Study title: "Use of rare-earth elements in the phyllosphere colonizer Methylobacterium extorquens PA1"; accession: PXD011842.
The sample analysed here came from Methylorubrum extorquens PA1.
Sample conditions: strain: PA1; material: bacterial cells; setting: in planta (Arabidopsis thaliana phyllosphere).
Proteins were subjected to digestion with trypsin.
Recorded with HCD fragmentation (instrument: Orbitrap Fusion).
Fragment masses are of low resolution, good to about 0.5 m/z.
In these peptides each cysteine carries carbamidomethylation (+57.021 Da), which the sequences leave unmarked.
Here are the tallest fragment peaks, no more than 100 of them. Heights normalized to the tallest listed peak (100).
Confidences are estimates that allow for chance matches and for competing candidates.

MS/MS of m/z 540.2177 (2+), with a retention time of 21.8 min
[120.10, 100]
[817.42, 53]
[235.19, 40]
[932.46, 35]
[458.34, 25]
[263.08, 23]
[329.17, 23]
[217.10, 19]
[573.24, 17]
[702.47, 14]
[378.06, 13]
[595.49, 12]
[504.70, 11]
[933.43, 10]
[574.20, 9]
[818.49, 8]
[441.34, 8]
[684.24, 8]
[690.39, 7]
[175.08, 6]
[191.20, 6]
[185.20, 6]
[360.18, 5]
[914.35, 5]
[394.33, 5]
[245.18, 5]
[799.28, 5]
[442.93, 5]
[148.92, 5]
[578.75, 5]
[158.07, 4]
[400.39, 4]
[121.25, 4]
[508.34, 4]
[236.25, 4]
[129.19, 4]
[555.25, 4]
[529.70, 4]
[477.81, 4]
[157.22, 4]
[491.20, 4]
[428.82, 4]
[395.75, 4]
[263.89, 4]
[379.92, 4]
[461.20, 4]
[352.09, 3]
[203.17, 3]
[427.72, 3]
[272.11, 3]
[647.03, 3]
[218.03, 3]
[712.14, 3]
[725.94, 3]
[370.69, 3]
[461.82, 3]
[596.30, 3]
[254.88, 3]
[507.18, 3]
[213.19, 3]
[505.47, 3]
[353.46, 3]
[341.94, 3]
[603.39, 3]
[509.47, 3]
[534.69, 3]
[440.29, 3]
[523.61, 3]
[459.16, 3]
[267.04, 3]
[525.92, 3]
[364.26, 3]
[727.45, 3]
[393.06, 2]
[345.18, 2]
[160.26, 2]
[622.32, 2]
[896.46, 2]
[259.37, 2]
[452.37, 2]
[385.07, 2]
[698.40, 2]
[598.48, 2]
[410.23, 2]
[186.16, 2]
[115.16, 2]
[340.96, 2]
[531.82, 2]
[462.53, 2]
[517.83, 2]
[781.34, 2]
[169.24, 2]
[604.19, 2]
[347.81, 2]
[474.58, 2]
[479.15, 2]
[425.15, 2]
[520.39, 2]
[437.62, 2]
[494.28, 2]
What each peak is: 175.08: y(1) +R, 272.11: y(2) +P, 329.17: y(3) +G, 458.34: y(4) +E, 573.24: y(5) +D, 702.47: y(6) +E, 817.42: y(7) +D, 932.46: y(8) +D, 263.08: b(2) +FD, 378.06: b(3) +D, 507.18: b(4) +E, 158.07: y(1)-NH3, 555.25: y(5)-H2O, 684.24: y(6)-H2O, 799.28: y(7)-H2O, 914.35: y(8)-H2O, 360.18: b(3)-H2O, 235.19: a(2), 459.16: y(4) isotope, 818.49: y(7) isotope, 933.43: y(8) isotope
First choice: FDDEDEGPR
Confidence in the match: very high
Monoisotopic mass: 1078.4203 Da
Error: +0.5 ppm
Intensity explained: 44%
Bonds covered: 8 of 8
Source protein: Uncharacterized protein (KEC54_11405, A0AAX3WN23)
Observed mass: 1078.421 Da